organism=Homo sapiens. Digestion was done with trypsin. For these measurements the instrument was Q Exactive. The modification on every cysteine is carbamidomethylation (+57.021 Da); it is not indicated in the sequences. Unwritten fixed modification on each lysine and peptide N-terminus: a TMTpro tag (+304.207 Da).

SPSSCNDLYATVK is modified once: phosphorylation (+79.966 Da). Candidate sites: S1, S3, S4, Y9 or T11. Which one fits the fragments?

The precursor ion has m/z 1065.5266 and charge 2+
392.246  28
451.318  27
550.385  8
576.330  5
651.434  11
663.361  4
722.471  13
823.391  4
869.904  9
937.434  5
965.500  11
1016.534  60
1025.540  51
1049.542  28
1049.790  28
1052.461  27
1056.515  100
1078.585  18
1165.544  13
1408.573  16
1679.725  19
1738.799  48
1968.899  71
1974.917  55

The modification lies on Y9, hence SPSSCNDLY(+79.97)ATVK. The ions y3 at 651.434, y4 at 722.471 and b9 at 1408.573 fit Y9 and not T11. It is Y9, and not S4, that fits b7 at 1052.461, y6 at 1078.585 and b8 at 1165.544. Putting the modification on Y9 matches b7 at 1052.461, y6 at 1078.585 and b8 at 1165.544; putting it on S3 does not.

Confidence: very strong, 99%
Interpreted peaks:
1056.515  parent-H2O 2+
1016.534  parent-H3PO4 2+
1738.799  y12
392.246  b1
1052.461  b7
451.318  y1
1679.725  b12
1078.585  y6
1408.573  b9
1165.544  b8
722.471  y4
965.500  y5
651.434  y3
869.904  y12 2+
550.385  y2
576.330  b3
937.434  b6
823.391  b5
663.361  b4